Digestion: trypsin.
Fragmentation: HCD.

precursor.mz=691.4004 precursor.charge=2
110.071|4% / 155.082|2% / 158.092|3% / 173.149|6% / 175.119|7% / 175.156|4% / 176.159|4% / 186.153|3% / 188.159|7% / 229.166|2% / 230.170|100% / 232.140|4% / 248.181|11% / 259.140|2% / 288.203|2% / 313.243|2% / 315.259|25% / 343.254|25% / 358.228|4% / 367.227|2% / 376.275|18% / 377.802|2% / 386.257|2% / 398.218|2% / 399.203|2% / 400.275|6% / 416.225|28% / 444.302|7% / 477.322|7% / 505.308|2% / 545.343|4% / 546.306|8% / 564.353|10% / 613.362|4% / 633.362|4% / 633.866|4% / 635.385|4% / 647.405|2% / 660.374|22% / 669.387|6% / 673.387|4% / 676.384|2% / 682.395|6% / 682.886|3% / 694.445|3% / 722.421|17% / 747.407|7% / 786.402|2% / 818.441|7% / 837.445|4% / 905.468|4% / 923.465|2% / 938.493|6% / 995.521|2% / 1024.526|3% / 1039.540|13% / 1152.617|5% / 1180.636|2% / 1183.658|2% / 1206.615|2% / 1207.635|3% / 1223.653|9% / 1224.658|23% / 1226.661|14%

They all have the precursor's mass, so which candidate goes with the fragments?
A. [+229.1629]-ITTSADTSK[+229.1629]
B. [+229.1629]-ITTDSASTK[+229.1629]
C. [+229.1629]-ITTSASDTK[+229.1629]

Best fit: B
Looking at matched b and y ions, we get 9 for A, 15 for B and 9 for C.

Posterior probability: 99%
Annotated peaks: 376.275 is y1 | 477.322 is y2 | 564.353 is y3 | 635.385 is y4 | 722.421 is y5 | 837.445 is y6 | 938.493 is y7 | 1039.540 is y8 | 343.254 is b1 | 444.302 is b2 | 545.343 is b3 | 660.374 is b4 | 747.407 is b5 | 818.441 is b6 | 905.468 is b7 | 315.259 is a1 | 682.395 is parent-H2O²⁺ | 682.886 is parent-NH3²⁺ | 230.170 is whole tag